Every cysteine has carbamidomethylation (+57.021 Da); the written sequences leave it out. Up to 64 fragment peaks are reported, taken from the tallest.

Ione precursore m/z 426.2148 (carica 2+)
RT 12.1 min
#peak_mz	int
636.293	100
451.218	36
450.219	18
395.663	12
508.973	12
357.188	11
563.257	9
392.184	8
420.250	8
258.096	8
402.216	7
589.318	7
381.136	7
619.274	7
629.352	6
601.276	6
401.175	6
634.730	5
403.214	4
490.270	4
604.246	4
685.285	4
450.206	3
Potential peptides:
1. SKWGMSR (prob. 90%)
Modified residues: none
Share of listed intensity explained: 45%
Backbone bonds with an ion: 2 of 6
Protein: Large ribosomal subunit protein uL6 (rplF, Q57CS3)
Location: 63-69
Measured neutral mass: 850.415 Da
Matched peaks:
m/z 402.216: b_3
m/z 450.219: y_4
m/z 619.274: y_5-NH3
m/z 636.293: y_5

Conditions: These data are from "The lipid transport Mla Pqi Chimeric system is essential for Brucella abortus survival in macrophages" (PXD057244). Sample species: Brucella abortus. Conditions of this sample: material: cell lysate; extract: Strep-tag affinity pull-down of MpcA (MagStrep XT beads). Proteins were digested with trypsin. Recorded on timsTOF Pro.